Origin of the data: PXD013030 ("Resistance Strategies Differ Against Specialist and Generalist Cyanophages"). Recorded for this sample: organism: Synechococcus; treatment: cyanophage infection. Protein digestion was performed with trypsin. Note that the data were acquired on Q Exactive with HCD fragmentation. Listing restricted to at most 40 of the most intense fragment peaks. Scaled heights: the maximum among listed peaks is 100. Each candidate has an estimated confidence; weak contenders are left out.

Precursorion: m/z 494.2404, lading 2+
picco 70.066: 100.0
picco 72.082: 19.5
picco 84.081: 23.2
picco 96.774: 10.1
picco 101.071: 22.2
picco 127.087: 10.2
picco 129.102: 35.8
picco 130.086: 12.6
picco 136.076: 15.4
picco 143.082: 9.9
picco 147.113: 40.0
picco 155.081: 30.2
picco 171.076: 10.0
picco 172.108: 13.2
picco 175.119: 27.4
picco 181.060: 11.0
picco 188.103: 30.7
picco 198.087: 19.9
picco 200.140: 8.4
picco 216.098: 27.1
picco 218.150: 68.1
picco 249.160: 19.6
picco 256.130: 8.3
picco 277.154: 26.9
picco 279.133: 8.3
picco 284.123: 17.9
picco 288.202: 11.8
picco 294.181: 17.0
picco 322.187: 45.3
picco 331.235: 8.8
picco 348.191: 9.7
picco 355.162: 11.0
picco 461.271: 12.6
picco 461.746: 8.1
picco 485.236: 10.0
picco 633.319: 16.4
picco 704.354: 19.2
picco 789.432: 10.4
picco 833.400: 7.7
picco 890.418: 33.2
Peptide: PGEAGDSQVK
Conf.: confident, 99%
Mods: none | Elemental formula: C40H66N12O17 | Monoisotopic mass: 986.4669 Da | Share of listed intensity explained: 60% | Backbone bonds with an ion: 6 of 9 | Precursor neutral mass: 986.466 Da | Residues the ladder does not order: G5-D6, S7-V9
Interpreted peaks: imm(P) = 70.066 | imm(V) = 72.082 | imm(K-NH3) = 84.081 | imm(Q) = 101.071 | a2 = 127.087 | y1-H2O = 129.102 | y1-NH3 = 130.086 | y1 = 147.113 | b2 = 155.081 | int SQ-CO = 188.103 | int SQ-H2O = 198.087 | int SQ = 216.098 | a3 = 256.130 | b3 = 284.123 | b4 = 355.162 | y4 = 461.271 | parent-H2O++ = 485.236 | y6 = 633.319 | y7 = 704.354 | y8 = 833.400 | y9 = 890.418